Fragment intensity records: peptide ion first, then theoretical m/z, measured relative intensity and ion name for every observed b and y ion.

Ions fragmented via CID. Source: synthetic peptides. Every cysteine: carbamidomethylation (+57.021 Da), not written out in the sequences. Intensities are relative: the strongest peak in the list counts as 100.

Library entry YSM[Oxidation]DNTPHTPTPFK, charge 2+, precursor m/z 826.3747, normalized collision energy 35
251.10=3% = b_2
391.23=37% = y_3
398.14=3% = b_3
414.22=9% = y_7²⁺
462.75=4% = y_8²⁺
492.28=9% = y_4
513.16=19% = b_4
513.27=19% = y_9²⁺
532.21=7% = b_9²⁺
570.30=19% = y_10²⁺
589.33=78% = y_5
627.21=21% = b_5
627.81=21% = y_11²⁺
631.26=2% = b_11²⁺
690.38=39% = y_6
701.33=41% = y_12²⁺
728.26=22% = b_6
744.84=24% = y_13²⁺
753.32=22% = b_13²⁺
924.49=100% = y_8
962.37=18% = b_8
1025.54=24% = y_9
1063.41=52% = b_9
1139.58=30% = y_10
1160.47=4% = b_10
1254.61=14% = y_11
1261.52=26% = b_11
1401.65=3% = y_12
1488.68=2% = y_13
1505.64=12% = b_13

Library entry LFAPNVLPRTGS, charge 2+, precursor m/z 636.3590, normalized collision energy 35
261.16=14% = b_2
264.12=1% = y_3
332.20=13% = b_3
365.22=1% = y_7²⁺
420.22=3% = y_4
422.24=1% = y_8²⁺
429.25=1% = b_4
470.76=100% = y_9²⁺
504.80=1% = b_9²⁺
506.28=65% = y_10²⁺
517.27=50% = y_5
543.29=1% = b_5
555.33=3% = b_10²⁺
579.82=2% = y_11²⁺
583.84=6% = b_11²⁺
630.36=22% = y_6
642.36=1% = b_6
729.43=5% = y_7
755.45=27% = b_7
843.47=2% = y_8
852.50=1% = b_8
940.52=48% = y_9
1008.60=1% = b_9
1011.56=12% = y_10
1109.65=1% = b_10
1158.63=1% = y_11

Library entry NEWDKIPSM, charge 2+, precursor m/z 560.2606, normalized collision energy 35
237.09=6% = y_2
244.09=23% = b_2
288.16=1% = y_5²⁺
334.14=99% = y_3
337.15=1% = b_5²⁺
393.69=1% = b_6²⁺
430.17=22% = b_3
438.72=3% = y_7²⁺
442.22=4% = b_7²⁺
447.23=6% = y_4
485.74=5% = b_8²⁺
503.24=3% = y_8²⁺
545.20=6% = b_4
575.32=7% = y_5
673.29=15% = b_5
690.35=28% = y_6
786.38=100% = b_6
876.43=58% = y_7
883.43=1% = b_7
970.46=8% = b_8
1005.47=1% = y_8

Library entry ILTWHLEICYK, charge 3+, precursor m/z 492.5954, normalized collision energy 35
147.11=1% = y_1
155.59=1% = y_2²⁺
227.18=14% = b_2
292.15=1% = y_4²⁺
310.18=1% = y_2
326.18=1% = b_5²⁺
328.22=2% = b_3
382.73=1% = b_6²⁺
413.21=4% = y_6²⁺
447.25=2% = b_7²⁺
470.21=6% = y_3
481.74=3% = y_7²⁺
503.79=1% = b_8²⁺
574.78=6% = y_8²⁺
583.29=2% = y_4
625.31=100% = y_9²⁺
651.36=2% = b_5
665.34=1% = b_10²⁺
681.85=28% = y_10²⁺
712.33=1% = y_5
764.45=1% = b_6
825.42=1% = y_6
893.49=1% = b_7
962.48=1% = y_7

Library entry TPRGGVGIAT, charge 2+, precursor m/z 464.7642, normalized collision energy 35
191.10=21% = y_2
199.11=1% = b_2
235.13=1% = b_5²⁺
304.19=1% = y_3
313.17=1% = b_7²⁺
355.21=5% = b_3
361.21=2% = y_4
365.71=1% = y_8²⁺
369.72=25% = b_8²⁺
405.24=100% = b_9²⁺
412.23=1% = b_4
414.24=2% = y_9²⁺
460.28=1% = y_5
469.25=1% = b_5
517.30=1% = y_6
568.32=8% = b_6
574.32=1% = y_7
625.34=7% = b_7
730.42=1% = y_8
738.43=74% = b_8
809.46=16% = b_9
827.47=1% = y_9

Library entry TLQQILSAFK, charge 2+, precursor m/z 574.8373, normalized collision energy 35
215.14=15% = b_2
294.18=8% = y_2
339.71=1% = y_6²⁺
343.20=7% = b_3
365.22=14% = y_3
452.25=70% = y_4
467.77=100% = y_8²⁺
471.26=8% = b_4
524.31=4% = y_9²⁺
565.33=41% = y_5
584.34=9% = b_5
678.42=20% = y_6
697.42=34% = b_6
784.46=7% = b_7
806.48=44% = y_7
855.49=5% = b_8
934.54=76% = y_8
1002.56=24% = b_9
1047.62=1% = y_9

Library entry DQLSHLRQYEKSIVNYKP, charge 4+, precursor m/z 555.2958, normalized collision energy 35
204.12=1% = y_3²⁺
244.09=40% = b_2
244.17=40% = y_2
261.14=1% = y_4²⁺
310.67=4% = y_5²⁺
316.86=1% = y_8³⁺
326.84=1% = b_8³⁺
347.68=1% = b_6²⁺
357.18=6% = b_3
367.22=2% = y_6²⁺
381.20=1% = b_9³⁺
407.23=3% = y_3
410.73=2% = y_7²⁺
414.22=1% = y_10³⁺
424.21=2% = b_10³⁺
425.73=8% = b_7²⁺
444.21=4% = b_4
466.91=1% = b_11³⁺
474.78=2% = y_8²⁺
489.76=8% = b_8²⁺
495.92=6% = b_12³⁺
508.94=11% = y_12³⁺
521.27=24% = y_4
533.61=11% = b_13³⁺
539.30=4% = y_9²⁺
546.64=79% = y_13³⁺
566.64=4% = b_14³⁺
571.29=4% = b_9²⁺
581.27=4% = b_5
592.32=25% = y_14³⁺
620.34=35% = y_5
620.83=35% = y_10²⁺
621.34=65% = y_15³⁺
635.81=20% = b_10²⁺
659.01=100% = b_16³⁺
659.03=100% = y_16³⁺
684.86=5% = y_11²⁺
694.35=5% = b_6
699.86=43% = b_11²⁺
701.70=31% = b_17³⁺
701.72=31% = y_17³⁺
733.42=6% = y_6
743.38=9% = b_12²⁺
762.91=2% = y_12²⁺
799.92=6% = b_13²⁺
819.45=2% = y_13²⁺
820.46=7% = y_7
849.45=13% = b_14²⁺
850.45=6% = b_7
887.98=1% = y_14²⁺
906.47=18% = b_15²⁺
931.50=13% = y_15²⁺
948.55=4% = y_8
988.01=76% = b_16²⁺
988.04=76% = y_16²⁺
1077.59=1% = y_9
1141.57=1% = b_9
1270.62=2% = b_10
1368.72=1% = y_11
1398.71=1% = b_11

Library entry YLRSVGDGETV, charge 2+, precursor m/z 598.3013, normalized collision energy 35
219.13=18% = y_2
277.15=4% = b_2
310.18=1% = b_5²⁺
348.18=1% = y_3
396.21=1% = b_7²⁺
405.20=2% = y_4
424.72=1% = b_8²⁺
433.26=11% = b_3
460.23=3% = y_9²⁺
489.24=9% = b_9²⁺
516.77=7% = y_10²⁺
520.22=7% = y_5
520.29=7% = b_4
539.76=100% = b_10²⁺
577.25=16% = y_6
619.36=24% = b_5
676.31=10% = y_7
676.38=10% = b_6
763.35=5% = y_8
791.40=18% = b_7
848.43=5% = b_8
919.45=12% = y_9
977.47=50% = b_9
1032.53=1% = y_10
1078.52=6% = b_10

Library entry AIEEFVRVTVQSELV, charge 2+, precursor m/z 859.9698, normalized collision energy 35
314.17=1% = b_3
360.21=1% = y_3
423.23=1% = b_7²⁺
443.21=2% = b_4
447.24=9% = y_4
472.76=2% = b_8²⁺
515.80=1% = y_9²⁺
523.29=1% = b_9²⁺
565.33=1% = y_10²⁺
575.30=18% = y_5
590.28=12% = b_5
636.85=25% = b_11²⁺
674.37=11% = y_6
680.37=10% = b_12²⁺
689.35=6% = b_6
703.39=2% = y_12²⁺
744.89=53% = b_13²⁺
767.91=5% = y_13²⁺
775.42=10% = y_7
801.43=100% = b_14²⁺
824.45=5% = y_14²⁺
845.45=9% = b_7
874.49=1% = y_8
944.52=17% = b_8
1030.59=7% = y_9
1045.57=29% = b_9
1129.66=3% = y_10
1144.64=51% = b_10
1272.69=32% = b_11
1276.73=2% = y_11
1359.73=7% = b_12
1405.77=1% = y_12
1488.77=9% = b_13
1601.85=1% = b_14

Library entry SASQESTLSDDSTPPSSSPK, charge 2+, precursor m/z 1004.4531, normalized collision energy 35
331.20=3% = y_3
374.17=1% = b_4
418.23=2% = y_4
503.21=2% = b_5
505.26=1% = y_5
559.25=1% = y_11²⁺
590.24=1% = b_6
602.31=3% = y_6
659.31=1% = y_13²⁺
691.29=2% = b_7
699.37=100% = y_7
753.35=1% = y_15²⁺
800.41=7% = y_8
804.37=7% = b_8
817.87=1% = y_16²⁺
881.90=2% = y_17²⁺
887.45=7% = y_9
891.41=3% = b_9
925.42=4% = y_18²⁺
1002.47=1% = y_10
1006.43=1% = b_10
1117.50=12% = y_11
1121.46=5% = b_11
1204.53=40% = y_12
1208.49=3% = b_12
1309.54=27% = b_13
1317.62=9% = y_13
1406.59=1% = b_14
1418.66=5% = y_14
1503.64=1% = b_15
1505.70=7% = y_15
1590.68=1% = b_16
1634.74=2% = y_16
1677.71=3% = b_17
1762.80=1% = y_17
1764.74=2% = b_18
1861.79=1% = b_19

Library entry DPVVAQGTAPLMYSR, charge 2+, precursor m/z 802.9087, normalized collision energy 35
262.15=4% = y_2
312.16=24% = b_3
411.22=34% = b_4
419.22=1% = y_7²⁺
425.21=14% = y_3
482.26=31% = b_5
498.25=1% = y_9²⁺
556.25=11% = y_4
562.28=1% = y_10²⁺
597.80=2% = y_11²⁺
610.32=36% = b_6
647.33=4% = y_12²⁺
667.34=19% = b_7
669.34=2% = y_5
696.87=4% = y_13²⁺
745.40=7% = y_14²⁺
766.39=100% = y_6
768.39=31% = b_8
837.43=41% = y_7
839.43=44% = b_9
936.48=1% = b_10
938.48=28% = y_8
995.50=97% = y_9
1049.56=5% = b_11
1123.56=52% = y_10
1180.60=12% = b_12
1194.59=80% = y_11
1293.66=22% = y_12
1343.67=9% = b_13
1392.73=1% = y_13
1430.70=2% = b_14
1489.78=1% = y_14

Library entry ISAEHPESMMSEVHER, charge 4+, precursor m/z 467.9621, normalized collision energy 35
147.75=1% = y_3³⁺
175.12=1% = y_1
201.12=5% = b_2
221.11=1% = y_3²⁺
269.63=1% = b_5²⁺
270.65=3% = y_4²⁺
272.16=1% = b_3
296.47=1% = y_7³⁺
304.16=1% = y_2
318.16=1% = b_6²⁺
335.17=1% = y_5²⁺
340.15=1% = y_8³⁺
369.16=1% = y_9³⁺
378.69=1% = y_6²⁺
401.20=1% = b_4
412.18=1% = y_10³⁺
426.20=1% = b_8²⁺
441.22=3% = y_3
444.53=18% = y_11³⁺
490.22=5% = y_12³⁺
522.56=1% = b_14³⁺
533.23=3% = y_13³⁺
538.26=3% = b_5
540.29=1% = y_4
553.24=2% = y_9²⁺
556.91=100% = y_14³⁺
557.24=100% = b_10²⁺
565.58=1% = b_15³⁺
600.75=1% = b_11²⁺
617.76=1% = y_10²⁺
635.31=1% = b_6
666.29=7% = y_11²⁺
669.33=1% = y_5
714.81=1% = b_13²⁺
734.82=1% = y_12²⁺
756.36=1% = y_6
764.36=1% = b_7
783.34=1% = b_14²⁺
799.34=1% = y_13²⁺
847.86=1% = b_15²⁺
851.39=1% = b_8
878.37=1% = y_15²⁺
887.40=1% = y_7
982.43=1% = b_9
1018.44=1% = y_8
1105.48=1% = y_9
1113.47=1% = b_10
1200.50=1% = b_11
1329.54=1% = b_12

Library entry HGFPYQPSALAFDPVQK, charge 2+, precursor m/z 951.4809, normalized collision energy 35
275.17=1% = y_2
342.16=9% = b_3
374.24=2% = y_3
439.21=1% = b_4
459.26=1% = y_8²⁺
471.29=61% = y_4
493.23=1% = b_9²⁺
538.29=1% = y_10²⁺
585.29=2% = b_11²⁺
586.32=6% = y_5
602.27=5% = b_5
650.85=1% = y_12²⁺
716.34=4% = b_13²⁺
730.33=35% = b_6
732.38=2% = y_13²⁺
733.39=8% = y_6
780.91=10% = y_14²⁺
804.43=15% = y_7
814.40=3% = b_15²⁺
827.38=2% = b_7
854.44=48% = y_15²⁺
878.43=3% = b_16²⁺
882.95=6% = y_16²⁺
914.42=3% = b_8
917.51=7% = y_8
985.45=6% = b_9
988.55=2% = y_9
1075.58=3% = y_10
1098.54=16% = b_10
1169.57=11% = b_11
1172.63=64% = y_11
1300.69=4% = y_12
1316.64=12% = b_12
1431.67=100% = b_13
1463.75=3% = y_13
1528.72=2% = b_14
1560.81=51% = y_14
1627.79=8% = b_15
1707.87=5% = y_15
1755.85=3% = b_16
1764.90=2% = y_16

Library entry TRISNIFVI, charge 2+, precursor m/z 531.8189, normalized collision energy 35
231.17=8% = y_2
258.16=1% = b_2
343.20=1% = b_6²⁺
371.24=1% = b_3
378.24=6% = y_3
416.74=6% = b_7²⁺
458.27=13% = b_4
466.27=100% = b_8²⁺
481.30=1% = y_8²⁺
491.32=2% = y_4
572.32=2% = b_5
605.37=1% = y_5
685.40=12% = b_6
692.40=1% = y_6
805.48=1% = y_7
832.47=21% = b_7
931.54=17% = b_8